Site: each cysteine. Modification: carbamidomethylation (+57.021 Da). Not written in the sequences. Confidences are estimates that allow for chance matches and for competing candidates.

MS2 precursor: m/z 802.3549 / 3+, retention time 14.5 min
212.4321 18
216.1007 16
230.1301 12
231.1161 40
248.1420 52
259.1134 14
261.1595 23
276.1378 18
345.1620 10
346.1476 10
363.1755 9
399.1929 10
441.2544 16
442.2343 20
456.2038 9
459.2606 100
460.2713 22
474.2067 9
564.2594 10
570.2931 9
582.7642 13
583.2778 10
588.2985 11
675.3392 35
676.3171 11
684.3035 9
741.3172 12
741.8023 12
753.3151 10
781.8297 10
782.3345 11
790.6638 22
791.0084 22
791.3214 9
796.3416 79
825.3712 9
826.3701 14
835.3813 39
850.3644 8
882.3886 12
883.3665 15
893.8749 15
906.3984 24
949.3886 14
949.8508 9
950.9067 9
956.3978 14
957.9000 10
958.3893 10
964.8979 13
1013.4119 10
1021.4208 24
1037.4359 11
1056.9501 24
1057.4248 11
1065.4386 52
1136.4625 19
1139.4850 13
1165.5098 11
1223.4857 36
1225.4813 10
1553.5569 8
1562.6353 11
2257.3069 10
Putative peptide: QFSQQSHGPGQSDDACSEPTNK
Probability: 99%
Mods: only the fixed ones
Monoisotopic mass: 2403.9986 Da
Mass error: +18.4 ppm
Explained intensity: 67%
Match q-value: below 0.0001
Order not shown by the fragments: Q1-F2, S3-Q4, P9-Q11, A15-C16, P19-T20, N21-K22
Ion assignments: 216.1007: int SQ, 230.1301: y4++, 248.1420: a2, 261.1595: y2, 276.1378: b2, 345.1620: b3-H2O, 441.2544: y4-H2O, 442.2343: y4-NH3, 459.2606: y4, 474.2067: b4-NH3, 570.2931: y5-H2O, 582.7642: b11-H2O++, 588.2985: y5, 675.3392: y6, 741.3172: b14-H2O++, 741.8023: b14-NH3++, 753.3151: y14++, 781.8297: y15++, 782.3345: y15++ 13C, 796.3416: p-H2O+++, 825.3712: b7-H2O, 850.3644: y16++, 882.3886: b8-H2O, 883.3665: b8-NH3, 893.8749: y17++, 906.3984: y8, 949.3886: y18-NH3++, 957.9000: y18++, 1013.4119: b19-H2O++, 1021.4208: y9, 1037.4359: b10-NH3, 1056.9501: y20-NH3++, 1065.4386: y20++, 1136.4625: y10, 1165.5098: b11-NH3, 1223.4857: y11, 1562.6353: y15

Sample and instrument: organism=Homo sapiens. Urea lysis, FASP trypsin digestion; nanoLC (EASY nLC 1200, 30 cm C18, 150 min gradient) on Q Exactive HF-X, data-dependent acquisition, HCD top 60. For digestion, trypsin was used. Acquired with HCD fragmentation.